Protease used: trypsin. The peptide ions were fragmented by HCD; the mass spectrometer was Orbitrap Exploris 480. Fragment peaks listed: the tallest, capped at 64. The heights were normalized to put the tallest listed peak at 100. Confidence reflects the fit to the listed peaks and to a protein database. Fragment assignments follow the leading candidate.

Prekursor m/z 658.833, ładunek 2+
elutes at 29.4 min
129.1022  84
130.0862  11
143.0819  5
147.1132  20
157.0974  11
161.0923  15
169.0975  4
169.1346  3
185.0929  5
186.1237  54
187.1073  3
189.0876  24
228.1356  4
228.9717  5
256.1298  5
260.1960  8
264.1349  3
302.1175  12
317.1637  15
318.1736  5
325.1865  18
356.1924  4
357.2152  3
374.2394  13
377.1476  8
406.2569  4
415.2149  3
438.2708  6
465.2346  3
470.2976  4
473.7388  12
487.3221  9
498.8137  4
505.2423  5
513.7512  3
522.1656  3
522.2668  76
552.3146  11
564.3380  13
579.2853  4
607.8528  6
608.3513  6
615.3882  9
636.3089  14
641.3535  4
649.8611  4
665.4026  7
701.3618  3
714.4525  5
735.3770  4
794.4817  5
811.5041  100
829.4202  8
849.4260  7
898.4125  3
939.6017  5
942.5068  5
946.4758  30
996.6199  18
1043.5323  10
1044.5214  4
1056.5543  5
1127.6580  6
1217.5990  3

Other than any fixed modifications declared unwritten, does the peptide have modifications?
No, none to report.

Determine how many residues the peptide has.
It has 14 residues.

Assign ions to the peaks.
129.1022,y1-H2O
130.0862,y1-NH3
147.1132,y1
169.0975,b2-H2O
187.1073,b2
256.1298,b3-H2O
318.1736,y3
465.2346,y10-NH3²⁺
473.7388,y10²⁺
505.2423,y5-NH3
513.7512,y11-NH3²⁺
522.2668,y5
579.2853,y6
636.3089,y7
735.3770,y8
849.4260,y9
946.4758,y10
1043.5323,y11
1217.5990,y13

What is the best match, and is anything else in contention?
VSSPPNVGGGFGNK
Est. probability: 99%
Apparently also in the isolation window: TSMGKPVQINLK, charge 2, m/z 658.37; its peaks: b2 189.0876, y2 260.1960, y3 374.2394, b4 377.1476, y4 487.3221, b7 701.3618, y6 714.4525, y7 811.5041, b8 829.4202, y8 939.6017, b9 942.5068, y9 996.6199, b10 1056.5543, y10 1127.6580